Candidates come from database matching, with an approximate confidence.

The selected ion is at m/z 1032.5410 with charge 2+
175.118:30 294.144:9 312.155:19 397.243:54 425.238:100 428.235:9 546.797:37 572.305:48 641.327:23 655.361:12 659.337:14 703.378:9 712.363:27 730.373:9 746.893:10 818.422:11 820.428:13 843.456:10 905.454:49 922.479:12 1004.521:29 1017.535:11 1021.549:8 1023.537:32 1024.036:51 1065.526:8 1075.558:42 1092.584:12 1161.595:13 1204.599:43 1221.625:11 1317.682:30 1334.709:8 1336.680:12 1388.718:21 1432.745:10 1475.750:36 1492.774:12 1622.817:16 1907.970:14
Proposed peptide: [Gln->pyro-Glu]-QSLLFSALEAVSYNINRR, probability 99%
Mods: cyclisation to pyroglutamate on the N-terminus | Formula: C92H146N26O28 | Monoisotopic mass: 2063.0800 Da | Matched intensity: 93% | Bonds covered: 10 of 17 | Source protein: Phenylalanine--tRNA ligase beta subunit (pheT, A5FFM8) | Residues: 562-579
Annotation: b4 = 425.238, a4 = 397.243, parent-NH3++ = 1024.036, y7-NH3 = 905.454, b5 = 572.305, y10-NH3 = 1204.599, y9-NH3 = 1075.558, y9++ = 546.797, y13-NH3 = 1475.750, parent-H2O++ = 1023.537, y1 = 175.118, y11-NH3 = 1317.682, y8-NH3 = 1004.521, b7-H2O = 712.363, b6-H2O = 641.327, y12-NH3 = 1388.718, b3 = 312.155, y14-NH3 = 1622.817, b6 = 659.337, y14++ = 820.428, y9 = 1092.584, y5-NH3 = 655.361, y7 = 922.479, y13 = 1492.774, y6-NH3 = 818.422, y10 = 1221.625, y13++ = 746.893, b8 = 843.456, y3-NH3 = 428.235, y12++ = 703.378, b7 = 730.373, b3-H2O = 294.144, y11 = 1334.709, y8 = 1021.549

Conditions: Source organism: Flavobacterium johnsoniae UW101. The sample: strain: UW101; material: soluble fraction; extract: SDS-PAGE gel bands, trypsin digest. The protein sample was treated with trypsin for digestion. Spectra from Orbitrap Fusion Lumos.